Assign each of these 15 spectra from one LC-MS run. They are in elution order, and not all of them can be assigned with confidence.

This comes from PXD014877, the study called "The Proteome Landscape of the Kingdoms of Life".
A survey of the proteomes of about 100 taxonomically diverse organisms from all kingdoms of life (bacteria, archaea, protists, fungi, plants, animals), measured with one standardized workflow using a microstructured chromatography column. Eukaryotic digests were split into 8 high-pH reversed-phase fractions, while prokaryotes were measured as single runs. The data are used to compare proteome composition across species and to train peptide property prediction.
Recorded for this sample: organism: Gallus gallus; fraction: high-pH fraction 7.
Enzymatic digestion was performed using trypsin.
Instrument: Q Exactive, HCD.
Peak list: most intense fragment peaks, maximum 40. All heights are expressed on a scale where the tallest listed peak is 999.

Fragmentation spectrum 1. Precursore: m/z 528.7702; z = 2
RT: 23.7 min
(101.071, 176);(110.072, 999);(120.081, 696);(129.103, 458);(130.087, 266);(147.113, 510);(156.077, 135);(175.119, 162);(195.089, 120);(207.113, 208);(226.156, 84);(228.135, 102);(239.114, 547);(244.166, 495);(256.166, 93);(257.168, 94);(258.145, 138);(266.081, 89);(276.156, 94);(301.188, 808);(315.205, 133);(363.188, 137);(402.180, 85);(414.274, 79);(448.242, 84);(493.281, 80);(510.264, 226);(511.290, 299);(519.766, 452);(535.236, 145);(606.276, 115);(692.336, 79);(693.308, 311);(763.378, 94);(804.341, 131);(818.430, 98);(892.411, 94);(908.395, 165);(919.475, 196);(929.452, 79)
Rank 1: HTQELTAEK 99%
Mass error: +1.0 ppm
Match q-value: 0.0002
Fragment annotation:
* 110.072 = imm(H)
* 239.114 = b2
* 147.113 = y1
* 129.103 = y1-H2O
* 519.766 = parent-H2O++
* 130.087 = y1-NH3
* 919.475 = y8
* 101.071 = imm(Q)
* 258.145 = y2-H2O
* 818.430 = y7
* 763.378 = b7-H2O
* 276.156 = y2
* 892.411 = b8-H2O
* 448.242 = y4
* 692.336 = b6-H2O

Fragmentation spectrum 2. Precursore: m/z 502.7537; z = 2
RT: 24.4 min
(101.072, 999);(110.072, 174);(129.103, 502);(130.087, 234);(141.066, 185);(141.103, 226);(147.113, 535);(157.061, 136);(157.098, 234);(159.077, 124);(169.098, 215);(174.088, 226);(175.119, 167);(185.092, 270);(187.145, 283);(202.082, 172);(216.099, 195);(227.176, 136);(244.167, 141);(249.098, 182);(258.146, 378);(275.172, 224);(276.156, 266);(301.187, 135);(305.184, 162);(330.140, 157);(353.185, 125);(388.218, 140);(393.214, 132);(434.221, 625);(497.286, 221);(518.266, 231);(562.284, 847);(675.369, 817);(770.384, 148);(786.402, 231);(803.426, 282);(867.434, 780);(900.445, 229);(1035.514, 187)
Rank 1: NSQLSSSGPK 99%
Mass error: -0.6 ppm
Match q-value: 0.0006
Fragment annotation:
* 101.072 = imm(Q)
* 562.284 = y6
* 675.369 = y7
* 147.113 = y1
* 129.103 = y1-H2O
* 803.426 = y8
* 130.087 = y1-NH3
* 786.402 = y8-NH3
* 174.088 = a2
* 202.082 = b2
* 330.140 = b3
* 244.167 = y2
* 388.218 = y4
* 301.187 = y3
* 393.214 = y8-H2O++

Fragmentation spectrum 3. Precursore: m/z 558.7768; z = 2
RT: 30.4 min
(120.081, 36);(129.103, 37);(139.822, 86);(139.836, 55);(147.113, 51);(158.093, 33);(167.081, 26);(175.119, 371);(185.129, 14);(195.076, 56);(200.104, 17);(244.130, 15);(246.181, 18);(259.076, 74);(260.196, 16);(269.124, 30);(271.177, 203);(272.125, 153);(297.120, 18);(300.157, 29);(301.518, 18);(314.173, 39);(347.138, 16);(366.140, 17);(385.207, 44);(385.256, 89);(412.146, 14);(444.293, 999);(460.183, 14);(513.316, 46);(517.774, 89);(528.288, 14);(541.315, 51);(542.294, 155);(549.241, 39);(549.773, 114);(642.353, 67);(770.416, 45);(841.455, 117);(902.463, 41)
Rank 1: QM[+15.9949]AQEQPLR 99%
Mass error: -0.3 ppm
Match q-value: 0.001
Fragment annotation:
* 175.119 = y1
* 271.177 = y2-NH3
* 841.455 = y7
* 549.773 = parent-H2O++
* 385.256 = y3
* 259.076 = b2-NH3
* 642.353 = y5
* 513.316 = y4
* 770.416 = y6
* 158.093 = y1-NH3
* 347.138 = b3

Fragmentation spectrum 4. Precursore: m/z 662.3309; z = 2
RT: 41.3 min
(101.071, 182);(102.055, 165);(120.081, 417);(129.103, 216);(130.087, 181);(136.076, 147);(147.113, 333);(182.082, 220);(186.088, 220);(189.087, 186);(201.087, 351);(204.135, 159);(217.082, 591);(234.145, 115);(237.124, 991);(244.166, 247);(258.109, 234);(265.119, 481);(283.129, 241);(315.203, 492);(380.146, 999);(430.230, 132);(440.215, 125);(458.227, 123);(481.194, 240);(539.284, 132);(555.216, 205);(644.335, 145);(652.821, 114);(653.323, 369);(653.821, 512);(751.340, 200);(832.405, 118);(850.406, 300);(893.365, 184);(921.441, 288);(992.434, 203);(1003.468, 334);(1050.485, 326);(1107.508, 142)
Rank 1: QTEEGHVEVPAK 60%
Fragment annotation:
* 653.821 = parent-NH3++
* 315.203 = y3
* 653.323 = parent-H2O++
* 147.113 = y1
* 129.103 = y1-H2O
* 992.434 = b9-NH3
* 893.365 = b8-NH3
* 101.071 = a1
* 130.087 = y1-NH3
* 102.055 = imm(E)

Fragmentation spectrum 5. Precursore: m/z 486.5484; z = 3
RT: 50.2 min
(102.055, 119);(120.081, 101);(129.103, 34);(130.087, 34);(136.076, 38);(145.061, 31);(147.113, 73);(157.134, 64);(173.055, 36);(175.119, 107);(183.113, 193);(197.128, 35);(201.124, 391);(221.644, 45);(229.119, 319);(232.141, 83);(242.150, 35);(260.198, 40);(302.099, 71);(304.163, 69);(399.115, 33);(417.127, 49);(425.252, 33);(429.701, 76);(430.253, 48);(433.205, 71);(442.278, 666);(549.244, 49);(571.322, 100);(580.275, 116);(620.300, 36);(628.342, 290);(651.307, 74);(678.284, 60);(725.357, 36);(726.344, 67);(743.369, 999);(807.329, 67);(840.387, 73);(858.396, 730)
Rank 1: GYRGDEEAFEER 90%
Mass error: +1.0 ppm
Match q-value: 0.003
Fragment annotation:
* 102.055 = imm(E)
* 580.275 = y4
* 175.119 = y1
* 120.081 = imm(F)
* 651.307 = y5
* 433.205 = y3
* 304.163 = y2
* 807.329 = b7
* 678.284 = b6
* 549.244 = b5
* 136.076 = imm(Y)

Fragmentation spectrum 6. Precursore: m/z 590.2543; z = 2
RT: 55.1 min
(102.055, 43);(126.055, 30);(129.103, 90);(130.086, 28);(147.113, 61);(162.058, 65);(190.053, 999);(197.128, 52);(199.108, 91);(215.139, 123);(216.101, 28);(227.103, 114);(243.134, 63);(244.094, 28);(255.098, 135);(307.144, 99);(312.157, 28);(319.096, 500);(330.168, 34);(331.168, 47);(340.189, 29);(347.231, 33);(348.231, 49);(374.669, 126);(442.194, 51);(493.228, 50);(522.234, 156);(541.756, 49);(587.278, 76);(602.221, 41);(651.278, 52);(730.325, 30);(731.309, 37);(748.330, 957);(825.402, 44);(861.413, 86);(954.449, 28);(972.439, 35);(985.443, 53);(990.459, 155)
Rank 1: [+42.0106]-M[+15.9949]ELPESQC[+57.0215]K 99%
Mass error: -0.6 ppm
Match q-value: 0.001
Fragment annotation:
* 190.053 = b1
* 748.330 = y6
* 319.096 = b2
* 522.234 = y4
* 990.459 = y8
* 255.098 = b2-CH4SO
* 374.669 = y6++
* 215.139 = int. EL-CO
* 227.103 = int. PE
* 307.144 = y2
* 199.108 = int. PE-CO
* 129.103 = y1-H2O
* 861.413 = y7
* 162.058 = a1
* 243.134 = int. EL
* 147.113 = y1
* 651.278 = y5
* 442.194 = int. PESQ
* 102.055 = imm(E)
* 602.221 = int. PESQC[+57.0215]
* 731.309 = y6-NH3
* 972.439 = y8-H2O
* 730.325 = y6-H2O
* 340.189 = int. ELP
* 130.086 = y1-NH3

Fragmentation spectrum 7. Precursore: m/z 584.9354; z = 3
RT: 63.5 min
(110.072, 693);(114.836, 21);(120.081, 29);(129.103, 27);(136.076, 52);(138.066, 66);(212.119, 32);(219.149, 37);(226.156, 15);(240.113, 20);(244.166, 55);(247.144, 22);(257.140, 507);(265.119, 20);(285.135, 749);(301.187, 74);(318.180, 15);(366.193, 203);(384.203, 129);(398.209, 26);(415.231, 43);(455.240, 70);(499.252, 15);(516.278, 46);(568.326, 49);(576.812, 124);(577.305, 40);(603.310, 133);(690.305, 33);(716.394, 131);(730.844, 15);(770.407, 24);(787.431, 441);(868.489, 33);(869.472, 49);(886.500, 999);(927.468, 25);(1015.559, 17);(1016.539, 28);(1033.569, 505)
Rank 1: YEGEVEDLKPSDTDR 60%
Fragment annotation:
* 136.076 = imm(Y)
* 690.305 = y6
* 265.119 = a2
* 730.844 = y13++
Probable second peptide in the scan: HFVALSTNGPK/2 at m/z 585.82, with y2 244.166, b2 285.135, y3 301.187, b3 384.203, y4 415.231, b4 455.240, y5 516.278, b5 568.326, y6 603.310, y7 716.394, y8 787.431, y9 886.500, b9 927.468, y10 1033.569

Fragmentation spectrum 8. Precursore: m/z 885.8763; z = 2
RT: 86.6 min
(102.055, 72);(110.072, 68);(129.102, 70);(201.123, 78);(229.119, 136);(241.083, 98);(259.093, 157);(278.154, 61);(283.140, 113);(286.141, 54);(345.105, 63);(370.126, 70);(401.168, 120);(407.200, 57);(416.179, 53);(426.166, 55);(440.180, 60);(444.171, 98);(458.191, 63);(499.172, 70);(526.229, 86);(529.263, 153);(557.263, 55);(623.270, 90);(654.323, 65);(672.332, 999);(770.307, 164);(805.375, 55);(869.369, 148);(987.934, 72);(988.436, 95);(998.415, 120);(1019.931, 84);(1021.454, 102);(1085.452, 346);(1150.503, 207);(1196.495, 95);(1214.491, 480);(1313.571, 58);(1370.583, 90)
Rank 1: LDGDGVESEVM[+15.9949]SEEMK 99%
Mass error: +2.5 ppm
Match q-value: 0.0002
Fragment annotation:
* 1214.491 = y10
* 1085.452 = y9
* 1150.503 = y10-CH4SO
* 770.307 = y6
* 259.093 = int. EE
* 529.263 = a6
* 869.369 = y7
* 229.119 = b2
* 401.168 = b4
* 998.415 = y8
* 1021.454 = y9-CH4SO
* 241.083 = int. EE-H2O
* 1196.495 = y10-H2O
* 623.270 = y5
* 1370.583 = y12
* 201.123 = a2
* 102.055 = imm(E)
* 129.102 = y1-H2O
* 345.105 = int. DGDG
* 458.191 = b5
* 278.154 = y2
* 440.180 = b5-H2O
* 1313.571 = y11
* 407.200 = y3
* 557.263 = b6
* 805.375 = y7-CH4SO
* 286.141 = b3

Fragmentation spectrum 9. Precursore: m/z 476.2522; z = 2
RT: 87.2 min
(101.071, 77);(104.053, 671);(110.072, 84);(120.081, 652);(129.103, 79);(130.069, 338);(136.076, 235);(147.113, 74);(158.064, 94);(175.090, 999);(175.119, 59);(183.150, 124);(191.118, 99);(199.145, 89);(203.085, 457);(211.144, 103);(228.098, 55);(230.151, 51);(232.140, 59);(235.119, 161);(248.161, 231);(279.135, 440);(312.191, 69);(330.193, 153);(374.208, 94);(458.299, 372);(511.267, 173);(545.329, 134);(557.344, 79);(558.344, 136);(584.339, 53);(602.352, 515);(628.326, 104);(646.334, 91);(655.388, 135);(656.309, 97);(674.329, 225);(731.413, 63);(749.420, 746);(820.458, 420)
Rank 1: MAFGSPITK 99%
Mass error: +0.3 ppm
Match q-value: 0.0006
Fragment annotation:
* 175.090 = a2
* 749.420 = y7
* 104.053 = imm(M)
* 120.081 = imm(F)
* 602.352 = y6
* 203.085 = b2
* 820.458 = y8
* 458.299 = y4
* 248.161 = y2
* 545.329 = y5
* 183.150 = int. PI-CO
* 211.144 = int. PI
* 129.103 = y1-H2O
* 147.113 = y1
* 312.191 = int. PIT
* 731.413 = y7-H2O
* 584.339 = y6-H2O
* 230.151 = y2-H2O

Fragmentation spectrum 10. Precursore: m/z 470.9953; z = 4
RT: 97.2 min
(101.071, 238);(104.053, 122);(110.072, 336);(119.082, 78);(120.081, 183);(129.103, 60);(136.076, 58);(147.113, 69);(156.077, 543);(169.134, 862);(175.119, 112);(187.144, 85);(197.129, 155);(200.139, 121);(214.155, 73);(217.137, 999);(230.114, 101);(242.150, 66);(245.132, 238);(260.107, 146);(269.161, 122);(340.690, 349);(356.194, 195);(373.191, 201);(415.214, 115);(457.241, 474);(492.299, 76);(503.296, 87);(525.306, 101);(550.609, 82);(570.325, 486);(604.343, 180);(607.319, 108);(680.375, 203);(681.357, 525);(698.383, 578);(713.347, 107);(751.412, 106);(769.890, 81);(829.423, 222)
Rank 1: LTQLGHVEDHFTSLQR 90%
Mass error: -1.0 ppm
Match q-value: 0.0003
Fragment annotation:
* 110.072 = imm(H)
* 101.071 = imm(Q)
* 120.081 = imm(F)
* 604.343 = y5
* 197.129 = b2-H2O
* 175.119 = y1
* 713.347 = y12++
* 751.412 = y6
* 503.296 = y4
* 187.144 = a2
* 769.890 = y13++

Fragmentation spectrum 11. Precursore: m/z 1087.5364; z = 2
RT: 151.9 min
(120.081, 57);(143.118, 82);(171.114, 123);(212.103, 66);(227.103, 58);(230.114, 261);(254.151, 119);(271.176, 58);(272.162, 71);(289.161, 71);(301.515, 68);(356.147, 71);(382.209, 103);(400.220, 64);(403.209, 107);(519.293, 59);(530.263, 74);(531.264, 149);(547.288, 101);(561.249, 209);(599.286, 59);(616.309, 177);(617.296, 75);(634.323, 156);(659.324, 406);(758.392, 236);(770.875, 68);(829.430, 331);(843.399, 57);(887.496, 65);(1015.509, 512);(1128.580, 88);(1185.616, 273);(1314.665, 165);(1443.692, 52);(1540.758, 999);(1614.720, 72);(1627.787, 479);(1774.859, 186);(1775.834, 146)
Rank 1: GLTQFSPEEGIWAVQQNGGR 99%
Mass error: +1.4 ppm
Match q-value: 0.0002
Fragment annotation:
* 1540.758 = y14
* 1015.509 = y9
* 1627.787 = y15
* 659.324 = y6
* 829.430 = y8
* 1185.616 = y11
* 230.114 = int. TQ
* 758.392 = y7
* 1774.859 = y16
* 616.309 = b6-H2O
* 1314.665 = y12
* 634.323 = b6
* 531.264 = y5
* 171.114 = b2
* 254.151 = b3-H2O
* 403.209 = y4
* 382.209 = b4-H2O
* 547.288 = b5
* 1128.580 = y10
* 143.118 = a2
* 617.296 = b6-NH3
* 530.263 = b5-NH3
* 356.147 = int. PEE
* 289.161 = y3
* 272.162 = b3
* 770.875 = y14++
* 212.103 = int. TQ-H2O
* 400.220 = b4
* 519.293 = a5
* 227.103 = int. PE
* 843.399 = b8-NH3
* 120.081 = imm(F)
* 1443.692 = y13

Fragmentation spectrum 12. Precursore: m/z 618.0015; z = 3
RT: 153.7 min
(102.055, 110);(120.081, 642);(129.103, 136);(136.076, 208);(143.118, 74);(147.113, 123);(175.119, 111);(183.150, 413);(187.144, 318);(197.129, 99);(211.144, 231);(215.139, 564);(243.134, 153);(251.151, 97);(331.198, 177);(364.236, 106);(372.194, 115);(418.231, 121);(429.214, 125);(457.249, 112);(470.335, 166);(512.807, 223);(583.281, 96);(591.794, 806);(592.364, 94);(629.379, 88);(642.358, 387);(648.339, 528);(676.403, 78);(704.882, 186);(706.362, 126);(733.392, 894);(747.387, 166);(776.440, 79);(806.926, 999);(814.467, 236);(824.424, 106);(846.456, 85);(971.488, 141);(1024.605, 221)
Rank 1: LHIPPAFTEVESLSPSK 99%
Mass error: +2.6 ppm
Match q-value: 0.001
Fragment annotation:
* 120.081 = imm(F)
* 331.198 = y3
* 747.387 = y7
* 129.103 = y1-H2O
* 147.113 = y1
* 418.231 = y4
* 102.055 = imm(E)
* 364.236 = b3
* 251.151 = b2
* 629.379 = b6
* 846.456 = y8
* 776.440 = b7

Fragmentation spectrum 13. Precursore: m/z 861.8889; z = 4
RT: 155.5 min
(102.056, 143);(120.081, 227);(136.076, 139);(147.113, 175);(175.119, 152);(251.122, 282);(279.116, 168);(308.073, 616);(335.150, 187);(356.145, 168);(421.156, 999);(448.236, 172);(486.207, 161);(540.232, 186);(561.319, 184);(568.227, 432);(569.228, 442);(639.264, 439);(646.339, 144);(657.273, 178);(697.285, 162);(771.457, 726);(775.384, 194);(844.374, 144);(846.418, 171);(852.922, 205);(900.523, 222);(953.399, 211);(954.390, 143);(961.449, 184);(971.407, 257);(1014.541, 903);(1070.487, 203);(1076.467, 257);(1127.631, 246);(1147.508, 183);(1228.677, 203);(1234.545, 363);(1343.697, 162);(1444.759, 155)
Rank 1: ENVENAENAVLEEPEEATELSADDAEEAAEVK 90%
Mass error: +1.2 ppm
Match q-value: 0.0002
Fragment annotation:
* 569.228 = b5-NH3
* 639.264 = b6-H2O
* 568.227 = b5-H2O
* 1234.545 = y12
* 1076.467 = y10
* 971.407 = b9
* 953.399 = b9-H2O
* 1070.487 = b10
* 775.384 = y7
* 961.449 = y9
* 1147.508 = y11
* 657.273 = b6
* 147.113 = y1
* 846.418 = y8
* 356.145 = int. EEP
* 646.339 = y6
* 954.390 = b9-NH3
* 102.056 = a1

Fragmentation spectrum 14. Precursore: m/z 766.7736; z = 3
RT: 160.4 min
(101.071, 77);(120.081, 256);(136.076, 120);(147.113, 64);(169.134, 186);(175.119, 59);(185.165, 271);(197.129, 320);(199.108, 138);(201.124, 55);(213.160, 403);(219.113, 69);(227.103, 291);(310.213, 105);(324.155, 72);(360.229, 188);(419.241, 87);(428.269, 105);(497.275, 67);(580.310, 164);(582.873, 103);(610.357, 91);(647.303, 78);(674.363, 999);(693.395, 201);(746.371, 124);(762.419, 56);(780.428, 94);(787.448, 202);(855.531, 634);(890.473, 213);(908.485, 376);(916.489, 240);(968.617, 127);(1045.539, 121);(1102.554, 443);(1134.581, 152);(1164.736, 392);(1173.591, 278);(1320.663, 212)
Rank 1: VTEHLLSQPEPVIPNTALLVK 90%
Mass error: -0.2 ppm
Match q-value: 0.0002
Fragment annotation:
* 855.531 = y8
* 1164.736 = y11
* 908.485 = b8
* 890.473 = b8-H2O
* 693.395 = b6
* 580.310 = b5
* 1134.581 = b10
* 968.617 = y9
* 428.269 = y8++
* 310.213 = int. PVI
* 582.873 = y11++
* 780.428 = b7
* 610.357 = int. PNTALL
* 101.071 = imm(Q)
* 324.155 = int. PEP
* 497.275 = int. PNTAL
* 147.113 = y1
* 762.419 = b7-H2O
* 201.124 = b2
Probable second peptide in the scan: VLFAGEEIPASPFR/2 at m/z 766.91, with y1 175.119, b2 213.160, b3 360.229, y3 419.241, y6 674.363, b7 746.371, y7 787.448, y8 916.489, y9 1045.539, y10 1102.554, y11 1173.591, y12 1320.663

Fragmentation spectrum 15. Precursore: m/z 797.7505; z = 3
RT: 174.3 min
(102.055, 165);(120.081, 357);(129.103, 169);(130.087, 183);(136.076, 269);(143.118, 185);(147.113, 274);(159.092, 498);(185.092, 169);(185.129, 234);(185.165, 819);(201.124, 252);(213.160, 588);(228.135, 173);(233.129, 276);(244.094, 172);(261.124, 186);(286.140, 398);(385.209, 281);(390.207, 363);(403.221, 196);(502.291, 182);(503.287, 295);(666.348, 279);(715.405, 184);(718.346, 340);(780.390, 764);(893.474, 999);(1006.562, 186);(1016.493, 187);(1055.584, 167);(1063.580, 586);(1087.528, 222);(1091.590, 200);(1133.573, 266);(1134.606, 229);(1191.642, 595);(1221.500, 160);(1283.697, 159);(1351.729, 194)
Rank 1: TTTVVNVEGDALGAGILNYLNEK 99%
Mass error: -1.4 ppm
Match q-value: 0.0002
Fragment annotation:
* 893.474 = y7
* 780.390 = y6
* 1191.642 = y11
* 1063.580 = y9
* 286.140 = b3-H2O
* 503.287 = y4
* 385.209 = b4-H2O
* 666.348 = y5
* 147.113 = y1
* 136.076 = imm(Y)
* 201.124 = int. TV
* 185.129 = int. AL
* 1087.528 = b11
* 403.221 = b4
* 1016.493 = b10
* 1006.562 = y8
* 715.405 = b7
* 130.087 = y1-NH3
* 502.291 = b5
* 228.135 = int. LN
* 244.094 = int. NE
* 129.103 = y1-H2O
* 185.092 = b2-H2O
* 102.055 = imm(E)